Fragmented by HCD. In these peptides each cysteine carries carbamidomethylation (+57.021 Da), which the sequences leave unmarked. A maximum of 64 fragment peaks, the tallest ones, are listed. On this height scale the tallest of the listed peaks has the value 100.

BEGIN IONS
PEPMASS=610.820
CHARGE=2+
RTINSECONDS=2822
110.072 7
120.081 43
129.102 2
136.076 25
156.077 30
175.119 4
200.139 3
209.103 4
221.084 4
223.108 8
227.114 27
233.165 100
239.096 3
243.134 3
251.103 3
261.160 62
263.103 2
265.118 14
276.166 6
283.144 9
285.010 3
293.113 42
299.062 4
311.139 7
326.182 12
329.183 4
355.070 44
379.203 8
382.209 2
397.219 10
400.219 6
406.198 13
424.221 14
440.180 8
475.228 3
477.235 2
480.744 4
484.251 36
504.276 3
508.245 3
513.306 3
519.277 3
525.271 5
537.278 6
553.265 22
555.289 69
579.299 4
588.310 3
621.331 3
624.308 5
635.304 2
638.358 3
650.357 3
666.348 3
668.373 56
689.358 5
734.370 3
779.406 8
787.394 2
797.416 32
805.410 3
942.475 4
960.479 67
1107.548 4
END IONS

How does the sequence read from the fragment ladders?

The precursor sits at m/z 610.820 with charge 2+, so the neutral mass is 1219.625 Da.

y series, read from the C-terminus, starting from water plus a proton (19.018):
y1 156.077: +137.059 = H
y2 227.114: +71.037 = A
y3 326.182: +99.068 = V
y4 397.219: +71.037 = A
y5 484.251: +87.032 = S
y6 555.289: +71.038 = A
y7 668.373: +113.084 = L/I
y8 797.416: +129.043 = perhaps E
y9 960.479: +163.063 = Y
y10 1107.548: +147.069 = F
Subtracting the last y ion from MH+: 113.08 = L/I

Here is the b series, read from the N-terminus and starting from a proton (1.007):
b2 261.160: +260.153 = a gap (could be F + L/I, in either order)
b3 424.221: +163.061 = Y
b4 553.265: +129.044 = perhaps E
b5 666.348: +113.083 = L/I

From these steps alone: LFY(129.044 Da)LASAVAH. Any L could be I.

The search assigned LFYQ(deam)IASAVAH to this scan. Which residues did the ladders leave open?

Gap 129.044 -> Q(deam) (129.043)
The peptide's calculated mass is 1219.624 Da.

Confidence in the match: confident
Marked peaks: 156.077 is y1, 227.114 is y2, 326.182 is y3, 397.219 is y4, 484.251 is y5, 555.289 is y6, 668.373 is y7, 797.416 is y8, 960.479 is y9, 480.744 is y9++, 1107.548 is y10, 261.160 is b2, 424.221 is b3, 553.265 is b4, 666.348 is b5, 209.103 is y2-H2O, 537.278 is y6-H2O, 650.357 is y7-H2O, 779.406 is y8-H2O, 942.475 is y9-H2O, 233.165 is a2, 525.271 is a4, 638.358 is a5, 243.134 is int. Q(deam)I, 265.118 is int. YQ(deam)-CO, 283.144 is int. FY-CO, 293.113 is int. YQ(deam), 311.139 is int. FY, 329.183 is int. ASAV, 406.198 is int. YQ(deam)I, 440.180 is int. FYQ(deam), 477.235 is int. YQ(deam)IA, 110.072 is H immonium, 120.081 is F immonium, 136.076 is Y immonium